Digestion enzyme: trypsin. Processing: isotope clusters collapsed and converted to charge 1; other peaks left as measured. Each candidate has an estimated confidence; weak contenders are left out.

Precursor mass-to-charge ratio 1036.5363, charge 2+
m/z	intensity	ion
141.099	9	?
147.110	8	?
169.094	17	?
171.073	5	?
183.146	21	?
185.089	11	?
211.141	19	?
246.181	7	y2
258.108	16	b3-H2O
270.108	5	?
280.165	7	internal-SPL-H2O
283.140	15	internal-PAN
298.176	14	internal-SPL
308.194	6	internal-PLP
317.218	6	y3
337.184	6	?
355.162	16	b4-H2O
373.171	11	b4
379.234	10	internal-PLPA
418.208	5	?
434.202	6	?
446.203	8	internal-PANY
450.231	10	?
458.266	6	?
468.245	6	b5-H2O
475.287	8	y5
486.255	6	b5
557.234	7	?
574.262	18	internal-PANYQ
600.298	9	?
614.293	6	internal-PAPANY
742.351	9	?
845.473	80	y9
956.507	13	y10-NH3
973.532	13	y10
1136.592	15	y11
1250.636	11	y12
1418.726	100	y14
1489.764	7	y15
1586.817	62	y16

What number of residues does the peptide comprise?
The peptide has 21 residues.

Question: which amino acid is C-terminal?
It is lysine (K).

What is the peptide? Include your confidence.
STSPLPAPANYQPTTASAAVK (firm, 99%)

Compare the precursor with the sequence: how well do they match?
With a calculated m/z of 1036.5366, the error comes to -0.3 ppm.